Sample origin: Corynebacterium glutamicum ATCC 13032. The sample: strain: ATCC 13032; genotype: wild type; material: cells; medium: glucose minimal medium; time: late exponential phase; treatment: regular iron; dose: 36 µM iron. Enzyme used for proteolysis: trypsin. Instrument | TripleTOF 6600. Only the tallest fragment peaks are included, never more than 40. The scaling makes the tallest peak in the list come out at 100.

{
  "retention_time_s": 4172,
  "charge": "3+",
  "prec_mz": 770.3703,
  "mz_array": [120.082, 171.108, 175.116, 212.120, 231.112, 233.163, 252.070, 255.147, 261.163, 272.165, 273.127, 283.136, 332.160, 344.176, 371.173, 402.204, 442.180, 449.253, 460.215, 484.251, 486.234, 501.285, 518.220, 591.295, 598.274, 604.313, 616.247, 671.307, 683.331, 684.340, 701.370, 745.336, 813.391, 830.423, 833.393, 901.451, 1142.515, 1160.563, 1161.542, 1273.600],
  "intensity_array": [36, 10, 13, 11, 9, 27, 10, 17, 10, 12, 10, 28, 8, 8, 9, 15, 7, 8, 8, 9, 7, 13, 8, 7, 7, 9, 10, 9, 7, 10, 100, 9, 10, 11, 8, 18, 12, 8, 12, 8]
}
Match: LFSTADSATAALGSDAEPGQFPR (0.90)
Elemental formula: C100H153N27O36 | Calculated monoisotopic mass: 2308.0972 Da | Bonds covered: 7 of 22 | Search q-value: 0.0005 | Measured neutral mass: 2308.089 Da | Order not shown by the fragments: L1-F2, S3-A11, L12-D15, G19-P22
Peak assignments:
120.082,imm(F)
175.116,y1
233.163,a2
255.147,y2-NH3
261.163,b2
604.313,y5
684.340,y6-NH3
701.370,y6
813.391,y7-NH3
830.423,y7
901.451,y8
1142.515,y11-H2O
1273.600,y12